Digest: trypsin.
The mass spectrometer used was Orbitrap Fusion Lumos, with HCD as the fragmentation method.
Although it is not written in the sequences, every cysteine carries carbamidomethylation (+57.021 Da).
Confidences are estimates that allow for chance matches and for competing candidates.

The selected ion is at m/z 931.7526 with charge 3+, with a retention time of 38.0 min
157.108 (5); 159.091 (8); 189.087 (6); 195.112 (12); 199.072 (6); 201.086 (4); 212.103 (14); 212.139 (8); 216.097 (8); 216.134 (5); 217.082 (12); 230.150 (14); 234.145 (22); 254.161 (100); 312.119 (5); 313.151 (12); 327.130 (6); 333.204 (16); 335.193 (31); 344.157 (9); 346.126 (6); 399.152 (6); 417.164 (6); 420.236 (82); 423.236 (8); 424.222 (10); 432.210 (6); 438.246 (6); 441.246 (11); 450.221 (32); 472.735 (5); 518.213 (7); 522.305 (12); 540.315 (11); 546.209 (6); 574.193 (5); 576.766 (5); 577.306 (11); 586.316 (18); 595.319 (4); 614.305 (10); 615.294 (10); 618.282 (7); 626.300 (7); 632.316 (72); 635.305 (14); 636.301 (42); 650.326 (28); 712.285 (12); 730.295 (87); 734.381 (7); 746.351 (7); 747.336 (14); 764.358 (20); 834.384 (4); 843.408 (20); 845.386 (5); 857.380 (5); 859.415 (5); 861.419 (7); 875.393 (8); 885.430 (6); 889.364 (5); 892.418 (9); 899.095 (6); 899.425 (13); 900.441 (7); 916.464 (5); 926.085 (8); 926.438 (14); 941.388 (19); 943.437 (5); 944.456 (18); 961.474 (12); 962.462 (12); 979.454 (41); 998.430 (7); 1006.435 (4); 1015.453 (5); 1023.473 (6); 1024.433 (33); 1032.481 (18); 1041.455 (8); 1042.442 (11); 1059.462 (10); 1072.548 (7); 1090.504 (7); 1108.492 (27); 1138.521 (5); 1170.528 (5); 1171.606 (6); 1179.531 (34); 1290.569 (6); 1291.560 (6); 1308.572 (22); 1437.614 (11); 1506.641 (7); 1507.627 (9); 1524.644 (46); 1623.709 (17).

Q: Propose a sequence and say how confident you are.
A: RPPS[Phospho]PDPNTKVSEEAESQQWDTSK
P(correct): 0.99

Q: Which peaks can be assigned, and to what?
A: internal TS at 189.087; internal PP at 195.112; internal SE-H2O at 199.072; internal EA at 201.086; internal PN at 212.103; internal TK-H2O at 212.139; internal NT at 216.097; y2-H2O at 216.134; internal SE at 217.082; internal TK at 230.150; y2 at 234.145; b2 at 254.161; internal PNT at 313.151; internal DPN at 327.130; b3-H2O at 333.204; y3 at 335.193; internal SQQ at 344.157; internal SEE at 346.126; internal SEEA at 417.164; b4-H3PO4 at 420.236; y4-H2O at 432.210; internal PNTK at 441.246; y4 at 450.221; b9-H3PO4^2 at 472.735; b4 at 518.213; internal PNTKV at 540.315; internal PPS[Phospho]PD at 574.193; b10-H2O^2 at 576.766; b11-H3PO4^2 at 586.316; b11-H2O^2 at 626.300; b6-H3PO4 at 632.316; b11^2 at 635.305; y5 at 636.301; b6-H2O at 712.285; b6 at 730.295; y6-H2O at 746.351; y6-NH3 at 747.336; y6 at 764.358; b15-H2O^2 at 834.384; b8-H3PO4 at 843.408; y7-NH3 at 875.393; y7 at 892.418; precursor-H3PO4^3 at 899.095; precursor-H3PO4^3 13C at 899.425; precursor-NH3^3 at 926.085; b8 at 941.388; b9-H3PO4 at 944.456; y8 at 979.454; b18-H2O^2 at 1006.435; b18^2 at 1015.453; y18-H2O^2 at 1023.473; b9-H2O at 1024.433; y18^2 at 1032.481; b9 at 1042.442; b10-H3PO4 at 1072.548; y9 at 1108.492; y20^2 at 1138.521; b10 at 1170.528; y10 at 1179.531; y11-H2O at 1290.569; y11 at 1308.572; y12 at 1437.614; y13-H2O at 1506.641; y13-NH3 at 1507.627; y13 at 1524.644; y14 at 1623.709

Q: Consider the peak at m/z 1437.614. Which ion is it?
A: m/z 1437.614 corresponds to y12, i.e. the last 12 residues (EEAESQQWDTSK), charge 1+.

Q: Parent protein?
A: Spectrin beta chain, non-erythrocytic 1 (Sptbn1, Q62261), residues 2099 to 2122.